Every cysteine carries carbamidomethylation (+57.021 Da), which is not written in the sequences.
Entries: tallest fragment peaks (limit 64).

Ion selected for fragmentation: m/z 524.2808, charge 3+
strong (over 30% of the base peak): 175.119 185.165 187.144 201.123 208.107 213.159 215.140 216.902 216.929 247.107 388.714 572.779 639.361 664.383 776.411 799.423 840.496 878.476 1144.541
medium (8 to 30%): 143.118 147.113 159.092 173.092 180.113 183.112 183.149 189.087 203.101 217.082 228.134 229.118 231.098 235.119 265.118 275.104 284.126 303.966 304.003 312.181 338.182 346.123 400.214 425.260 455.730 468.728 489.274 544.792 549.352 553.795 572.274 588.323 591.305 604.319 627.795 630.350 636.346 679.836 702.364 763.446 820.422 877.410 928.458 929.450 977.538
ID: VLTLSEEPNYLHR - high, 99%
Elemental formula: C70H111N19O22 | Precursor error: +3.5 ppm | Explained intensity: 31% | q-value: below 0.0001 | Source protein: Phosphatase PP2A regulatory subunit A/Splicing factor 3B subunit 1-like HEAT repeat domain-containing protein (LOC132344360, A0AAA9T9R0)
Fragment matches: y1 175.119 | a2 185.165 | b2 213.159 | y2 312.181 | internal SEE 346.123 | y6++ 400.214 | y3 425.260 | y7-H2O++ 455.730 | y9++ 572.779 | y4 588.323 | y11++ 679.836 | y5 702.364 | y6 799.423 | y7 928.458 | y9 1144.541

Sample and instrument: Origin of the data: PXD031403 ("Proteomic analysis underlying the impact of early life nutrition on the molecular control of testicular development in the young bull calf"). Derived from Bos taurus. Experimental condition: material: testes parenchyma. Proteolytic enzyme: trypsin. Instrument and fragmentation method: Q Exactive, HCD.